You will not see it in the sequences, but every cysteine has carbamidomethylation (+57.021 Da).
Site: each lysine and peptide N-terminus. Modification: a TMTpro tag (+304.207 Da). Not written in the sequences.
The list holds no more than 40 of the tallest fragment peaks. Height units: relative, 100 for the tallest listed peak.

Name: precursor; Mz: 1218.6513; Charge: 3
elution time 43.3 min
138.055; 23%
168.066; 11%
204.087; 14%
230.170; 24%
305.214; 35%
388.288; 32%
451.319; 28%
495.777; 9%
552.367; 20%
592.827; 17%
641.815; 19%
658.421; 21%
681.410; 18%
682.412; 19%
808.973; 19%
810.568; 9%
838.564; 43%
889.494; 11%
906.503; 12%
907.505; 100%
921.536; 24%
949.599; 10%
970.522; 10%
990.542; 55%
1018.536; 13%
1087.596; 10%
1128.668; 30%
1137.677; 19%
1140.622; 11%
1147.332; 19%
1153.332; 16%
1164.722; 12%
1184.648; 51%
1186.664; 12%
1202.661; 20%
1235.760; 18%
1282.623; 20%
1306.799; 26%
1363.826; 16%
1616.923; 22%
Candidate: TKPTQAAGPSS[+79.9663]PQKPPT[+79.9663]PEETK (prob. 90%) or TKPTQAAGPS[+79.9663]SPQKPPT[+79.9663]PEETK (prob. 10%)
Positional isomers that this scan does not fully resolve.
Precursor mass error: +1.6 ppm
Explained intensity: 70%
Protein's organism: Homo sapiens
Residues the ladder does not order: T1-K2, P3-Q5, P9-K14, P15-T17, P18-E19
Peak labels for the first candidate:
  451.319 y(1) +K
  552.367 y(2) +T
  681.410 y(3) +E
  907.505 y(5) +PE
  1282.623 y(8) +PPT[+79.9663]
  641.815 y(8)^2
  838.564 b(2) +TK
  1164.722 b(5) +PTQ
  1235.760 b(6) +A
  1306.799 b(7) +A
  1363.826 b(8) +G
  682.412 b(8)^2
  1186.664 b(14)^2
  889.494 y(5)-18
  990.542 y(6)-98
  495.777 y(6)-98^2
  1087.596 y(7)-98
  1184.648 y(8)-98
  592.827 y(8)-98^2
  1616.923 b(11)-98
  808.973 b(11)-98^2
  1137.677 b(14)-98^2
  810.568 a(2)
  658.421 internal-PQK
  305.214 cleaved tag

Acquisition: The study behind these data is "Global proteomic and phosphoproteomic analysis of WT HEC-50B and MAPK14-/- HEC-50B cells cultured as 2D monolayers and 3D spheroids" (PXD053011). The sample was prepared from Homo sapiens. Recorded for this sample: strain: HEC-50B; material: cells; time: 12 days culture; extract: phosphopeptides (Fe-NTA enrichment); mixed conditions: wild type and MAPK14 knockout, 2D monolayer and 3D spheroid; fraction: 2. The sample was digested using trypsin. Which instrument and fragmentation? Orbitrap Exploris 480 and HCD.